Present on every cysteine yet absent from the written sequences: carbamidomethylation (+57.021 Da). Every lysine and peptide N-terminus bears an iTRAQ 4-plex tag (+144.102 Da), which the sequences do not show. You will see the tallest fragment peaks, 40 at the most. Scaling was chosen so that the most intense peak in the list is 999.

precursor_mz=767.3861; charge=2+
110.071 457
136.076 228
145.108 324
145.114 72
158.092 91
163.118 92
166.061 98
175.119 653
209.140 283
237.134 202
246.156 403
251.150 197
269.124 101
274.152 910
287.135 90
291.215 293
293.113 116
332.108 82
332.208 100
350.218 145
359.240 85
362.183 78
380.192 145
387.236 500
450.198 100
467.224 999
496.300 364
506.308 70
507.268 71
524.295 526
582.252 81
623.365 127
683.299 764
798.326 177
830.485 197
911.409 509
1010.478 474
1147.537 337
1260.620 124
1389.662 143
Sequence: EIHVLDTDYER, 0.99
Modified residues: only the fixed ones
Monoisotopic mass: 1532.7593 Da
Explained intensity: 86%
Bond coverage: 9 of 10
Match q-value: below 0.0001
Species: Mus musculus
Measured neutral mass: 1532.758 Da
Order not shown by the fragments: Y9-E10
Matched peaks:
110.071: H immonium
136.076: Y immonium
145.108: intact tag
158.092: y1-NH3
175.119: y1
209.140: int. HV-CO
237.134: int. HV
246.156: a1
251.150: int. IH
274.152: b1
287.135: y2-NH3
293.113: int. YE
332.108: int. DTD
350.218: int. IHV
359.240: a2
387.236: b2
450.198: y3-NH3
467.224: y3
496.300: a3
524.295: b3
582.252: y4
623.365: b4
683.299: y5
798.326: y6
911.409: y7
1010.478: y8
1147.537: y9
1260.620: y10

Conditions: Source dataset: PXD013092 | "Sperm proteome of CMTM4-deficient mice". The sample derives from Mus musculus. Recorded for this sample: material: sperm; itraq mix: Cmtm4 knockout and wild type. Protease for the digest: trypsin. Spectra from Q Exactive.